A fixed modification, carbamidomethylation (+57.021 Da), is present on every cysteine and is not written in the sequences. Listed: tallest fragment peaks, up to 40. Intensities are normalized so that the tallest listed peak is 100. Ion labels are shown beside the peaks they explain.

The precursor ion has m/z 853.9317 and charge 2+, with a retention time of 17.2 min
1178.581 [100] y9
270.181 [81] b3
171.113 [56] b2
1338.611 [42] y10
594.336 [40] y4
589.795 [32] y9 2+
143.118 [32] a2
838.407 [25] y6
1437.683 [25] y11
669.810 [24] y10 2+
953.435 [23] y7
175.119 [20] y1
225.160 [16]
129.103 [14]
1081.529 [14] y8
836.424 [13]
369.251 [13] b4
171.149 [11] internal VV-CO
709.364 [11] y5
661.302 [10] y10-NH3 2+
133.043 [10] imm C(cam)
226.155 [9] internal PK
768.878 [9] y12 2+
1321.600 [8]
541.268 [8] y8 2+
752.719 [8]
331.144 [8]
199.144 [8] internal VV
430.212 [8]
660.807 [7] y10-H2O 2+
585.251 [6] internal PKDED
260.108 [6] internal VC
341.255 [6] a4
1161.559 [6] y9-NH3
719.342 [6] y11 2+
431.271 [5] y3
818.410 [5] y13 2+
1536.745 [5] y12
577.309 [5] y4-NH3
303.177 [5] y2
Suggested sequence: AVVVCPKDEDYKQR
Estimated confidence: near certain
PTMs: only the fixed ones
Molecular formula: C73H119N21O24S
Calculated mass: 1705.8458 Da
Bonds covered: 13 of 13
Observed mass: 1705.849 Da

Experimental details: The sample comes from Homo sapiens. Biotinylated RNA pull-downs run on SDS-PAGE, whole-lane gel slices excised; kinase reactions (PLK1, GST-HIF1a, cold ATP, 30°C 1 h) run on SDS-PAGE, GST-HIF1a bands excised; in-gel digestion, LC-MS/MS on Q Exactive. The sample: material: in vitro kinase reaction (recombinant GST-HIF1a); treatment: kinase: PLK1 T210D (active). Enzyme: trypsin. MS instrument: Q Exactive | fragmentation: HCD.